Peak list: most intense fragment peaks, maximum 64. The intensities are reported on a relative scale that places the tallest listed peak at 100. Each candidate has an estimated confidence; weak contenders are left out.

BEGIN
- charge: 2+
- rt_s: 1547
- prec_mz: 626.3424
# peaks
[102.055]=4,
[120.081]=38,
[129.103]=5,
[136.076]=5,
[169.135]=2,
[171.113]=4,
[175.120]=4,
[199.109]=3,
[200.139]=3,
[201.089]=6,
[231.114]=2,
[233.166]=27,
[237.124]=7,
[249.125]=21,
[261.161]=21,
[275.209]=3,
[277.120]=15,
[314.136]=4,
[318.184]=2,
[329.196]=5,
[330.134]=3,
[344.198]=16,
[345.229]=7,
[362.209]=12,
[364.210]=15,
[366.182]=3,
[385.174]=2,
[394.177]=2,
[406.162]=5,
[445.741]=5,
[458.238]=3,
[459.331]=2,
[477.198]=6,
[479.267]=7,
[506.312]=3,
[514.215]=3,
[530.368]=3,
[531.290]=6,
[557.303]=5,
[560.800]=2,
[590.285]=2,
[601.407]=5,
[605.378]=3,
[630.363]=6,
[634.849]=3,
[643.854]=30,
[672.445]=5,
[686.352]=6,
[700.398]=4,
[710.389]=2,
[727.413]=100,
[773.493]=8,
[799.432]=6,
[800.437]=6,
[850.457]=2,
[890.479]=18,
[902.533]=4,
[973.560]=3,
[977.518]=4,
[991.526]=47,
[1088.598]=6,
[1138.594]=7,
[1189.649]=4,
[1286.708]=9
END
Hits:
1. IFTYPVADAVR, probability 0.99
PTMs: none
Chemical formula: C59H90N14O16
Calculated mass: 1250.6659 Da
Bond coverage: 8 of 10
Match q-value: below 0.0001
From protein: Nitrogen regulatory protein P-II (DEACI_2355, A0A8S0W3H4)
Measured neutral mass: 1250.670 Da
Order not fixed by the main ion series: A7-D8, A9-V10
Annotation:
175.120,y1
345.229,y3
531.290,y5
630.363,y6
727.413,y7
364.210,y7^2
890.479,y8
445.741,y8^2
991.526,y9
1138.594,y10
261.161,b2
362.209,b3
710.389,y7-NH3
560.800,y10-H2O^2
344.198,b3-H2O
233.166,a2
171.113,int VA
231.114,int FT-H2O
249.125,int FT
120.081,immonium F
136.076,immonium Y
Probable second peptide in the scan: AIHALVEDQVLEVEPGR/3 at m/z 625.67, with y3 329.196, y4 458.238, b5 506.312, y5 557.303, b6 605.378, y6 686.352, y7 799.432

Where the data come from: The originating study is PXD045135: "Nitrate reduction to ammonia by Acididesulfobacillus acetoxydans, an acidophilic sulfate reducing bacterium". The sample under study is from Acididesulfobacillus acetoxydans. Sample details: strain: DSM 29876; material: cells; medium: anoxic basal medium with glycerol and yeast extract; time: mid-exponential phase; treatment: nitrate as electron acceptor (20 mM nitrate). Proteolysis: trypsin. Note that the data were acquired on Orbitrap Exploris 480 with HCD fragmentation.